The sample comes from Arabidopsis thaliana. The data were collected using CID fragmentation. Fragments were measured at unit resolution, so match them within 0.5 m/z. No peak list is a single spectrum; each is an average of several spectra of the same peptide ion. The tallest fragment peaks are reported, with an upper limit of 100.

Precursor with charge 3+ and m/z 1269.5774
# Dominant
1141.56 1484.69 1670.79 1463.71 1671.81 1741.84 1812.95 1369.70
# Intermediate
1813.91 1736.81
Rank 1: [iTRAQ8plex]-EAQETC[Carbamidomethyl]AGDPVSGEC[Carbamidomethyl]VAAWDEVEELSAAASHAR (confidence 60%)
Interpreted peaks: {"y11": 1141.56, "y13": 1369.70, "y14": 1484.69, "y15": 1670.79, "y15 13C": 1671.81, "y16": 1741.84, "y17": 1812.95, "y17 13C": 1813.91}